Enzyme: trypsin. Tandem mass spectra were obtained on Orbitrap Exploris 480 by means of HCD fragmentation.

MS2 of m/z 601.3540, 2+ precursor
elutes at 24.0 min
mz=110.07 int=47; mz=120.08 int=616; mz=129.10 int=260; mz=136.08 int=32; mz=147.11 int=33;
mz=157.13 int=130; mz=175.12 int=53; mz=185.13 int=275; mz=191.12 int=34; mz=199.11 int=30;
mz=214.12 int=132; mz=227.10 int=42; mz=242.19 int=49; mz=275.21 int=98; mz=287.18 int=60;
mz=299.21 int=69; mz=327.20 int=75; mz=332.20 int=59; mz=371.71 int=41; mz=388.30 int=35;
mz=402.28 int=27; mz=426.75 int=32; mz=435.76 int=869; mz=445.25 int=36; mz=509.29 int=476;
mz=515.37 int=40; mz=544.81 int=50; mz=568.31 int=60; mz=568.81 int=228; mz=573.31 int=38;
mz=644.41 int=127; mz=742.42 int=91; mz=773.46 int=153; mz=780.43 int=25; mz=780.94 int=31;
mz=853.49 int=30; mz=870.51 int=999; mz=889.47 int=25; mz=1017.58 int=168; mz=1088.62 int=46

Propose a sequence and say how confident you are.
{"LAFPEELVRK": "secure"}

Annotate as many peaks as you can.
870.51 y7, 435.76 y7++, 120.08 imm. F, 509.29 y8++, 185.13 b2, 129.10 y1-H2O, 1017.58 y8, 773.46 y6, 157.13 a2, 644.41 y5, 332.20 b3, 544.81 y9++, 1088.62 y9, 227.10 int PE, 515.37 y4, 147.11 y1, 426.75 y7-H2O++, 853.49 y7-NH3, 199.11 int PE-CO, 402.28 y3

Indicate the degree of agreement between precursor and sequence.
Calc. m/z 601.3506, error +5.6 ppm.

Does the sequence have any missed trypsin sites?
1, namely after R9.

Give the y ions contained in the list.
y1, y3, y4, y5, y6, y7, y8 and y9.

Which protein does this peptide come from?
4Fe-4S ferredoxin-type, iron-sulphur binding domain protein (DEACI_0458, A0A8S0W6G6), residues 264 to 273.